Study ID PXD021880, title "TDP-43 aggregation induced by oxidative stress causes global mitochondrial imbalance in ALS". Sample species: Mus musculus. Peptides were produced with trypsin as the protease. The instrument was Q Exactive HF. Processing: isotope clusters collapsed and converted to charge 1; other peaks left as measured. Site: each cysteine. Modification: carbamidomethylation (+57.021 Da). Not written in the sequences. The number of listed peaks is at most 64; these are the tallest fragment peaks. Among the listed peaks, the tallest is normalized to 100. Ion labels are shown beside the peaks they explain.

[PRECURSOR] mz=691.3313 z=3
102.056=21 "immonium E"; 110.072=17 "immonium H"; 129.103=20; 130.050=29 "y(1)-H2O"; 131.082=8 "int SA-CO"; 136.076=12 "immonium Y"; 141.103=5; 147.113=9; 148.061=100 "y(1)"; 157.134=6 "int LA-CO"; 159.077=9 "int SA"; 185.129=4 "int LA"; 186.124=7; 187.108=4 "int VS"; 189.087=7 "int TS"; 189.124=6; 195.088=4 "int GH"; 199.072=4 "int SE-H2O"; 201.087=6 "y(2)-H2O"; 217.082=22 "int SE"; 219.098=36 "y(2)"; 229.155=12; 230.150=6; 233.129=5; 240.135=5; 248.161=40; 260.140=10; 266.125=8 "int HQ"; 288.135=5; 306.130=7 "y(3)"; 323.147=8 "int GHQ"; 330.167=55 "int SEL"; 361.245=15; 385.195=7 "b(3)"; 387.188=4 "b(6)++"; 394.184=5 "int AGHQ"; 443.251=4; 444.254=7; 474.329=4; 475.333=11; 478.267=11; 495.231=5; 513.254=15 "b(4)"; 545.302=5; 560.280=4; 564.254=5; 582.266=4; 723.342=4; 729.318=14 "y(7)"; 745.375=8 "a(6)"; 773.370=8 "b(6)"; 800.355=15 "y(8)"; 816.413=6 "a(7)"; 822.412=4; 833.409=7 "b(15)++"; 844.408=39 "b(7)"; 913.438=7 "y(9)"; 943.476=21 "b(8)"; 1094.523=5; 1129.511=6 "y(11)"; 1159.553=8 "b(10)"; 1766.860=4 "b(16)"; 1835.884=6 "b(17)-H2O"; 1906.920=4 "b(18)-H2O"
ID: NNRQPYAVSELAGHQTSAE
Confidence: almost certain
Other contenders: none
Formula: C86H134N28O32
Calculated mass: 2070.9719 Da
Error: +0.1 ppm
Protein: Large ribosomal subunit protein uL4 (Rpl4, Q9D8E6)